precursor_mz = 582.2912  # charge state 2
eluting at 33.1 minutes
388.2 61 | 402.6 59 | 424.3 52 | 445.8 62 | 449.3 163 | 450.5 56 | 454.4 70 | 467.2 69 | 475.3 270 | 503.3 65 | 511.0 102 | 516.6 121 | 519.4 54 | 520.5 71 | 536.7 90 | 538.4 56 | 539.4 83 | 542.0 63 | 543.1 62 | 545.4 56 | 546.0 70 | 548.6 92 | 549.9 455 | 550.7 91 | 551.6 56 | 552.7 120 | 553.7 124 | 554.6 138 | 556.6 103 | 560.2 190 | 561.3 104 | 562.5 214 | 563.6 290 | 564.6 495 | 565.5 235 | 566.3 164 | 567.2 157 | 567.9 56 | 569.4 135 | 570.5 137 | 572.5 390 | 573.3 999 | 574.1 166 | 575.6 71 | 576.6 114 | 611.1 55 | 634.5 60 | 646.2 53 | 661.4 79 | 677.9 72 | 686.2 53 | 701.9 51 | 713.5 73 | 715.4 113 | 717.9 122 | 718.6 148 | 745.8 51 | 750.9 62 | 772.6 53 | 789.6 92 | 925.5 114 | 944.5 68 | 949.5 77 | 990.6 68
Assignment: VDC(cam)AGVLGASSK (prob. 99%)
PTMs: carbamidomethylation on C3
Elemental formula: C47H82N14O18S
Precursor error: +2.3 ppm
Bond coverage: 6 of 11
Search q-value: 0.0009
Order not shown by the fragments: V1-D2, G8-K12
Identified fragments:
388.2 61 ? | 402.6 59 ? | 424.3 52 ? | 445.8 62 ? | 449.3 163 y5 | 450.5 56 ? | 454.4 70 ? | 467.2 69 ? | 475.3 270 a5 or y10^2 | 503.3 65 b5 | 511.0 102 ? | 516.6 121 ? | 519.4 54 ? | 520.5 71 ? | 536.7 90 ? | 538.4 56 ? | 539.4 83 ? | 542.0 63 ? | 543.1 62 ? | 545.4 56 y6-17 | 546.0 70 ? | 548.6 92 ? | 549.9 455 ? | 550.7 91 ? | 551.6 56 ? | 552.7 120 ? | 553.7 124 ? | 554.6 138 ? | 556.6 103 ? | 560.2 190 ? | 561.3 104 ? | 562.5 214 y6 | 563.6 290 ? | 564.6 495 ? | 565.5 235 ? | 566.3 164 ? | 567.2 157 ? | 567.9 56 ? | 569.4 135 ? | 570.5 137 ? | 572.5 390 ? | 573.3 999 prec-18^2 | 574.1 166 ? | 575.6 71 ? | 576.6 114 ? | 611.1 55 ? | 634.5 60 ? | 646.2 53 ? | 661.4 79 y7 | 677.9 72 ? | 686.2 53 ? | 701.9 51 ? | 713.5 73 ? | 715.4 113 b7 | 717.9 122 ? | 718.6 148 y8 | 745.8 51 ? | 750.9 62 ? | 772.6 53 ? | 789.6 92 y9 | 925.5 114 ? | 944.5 68 ? | 949.5 77 y10 | 990.6 68 ?

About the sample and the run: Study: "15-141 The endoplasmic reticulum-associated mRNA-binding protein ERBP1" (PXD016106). Material from Trypanosoma brucei was analysed. Conditions of this sample: material: bloodstream-form cells, affinity-purified protein complexes; extract: tandem affinity purification eluate. Peptides were produced with trypsin as the protease. How were the spectra acquired? On LTQ Orbitrap, using CID. MS2 resolution: low (0.5 m/z tolerance).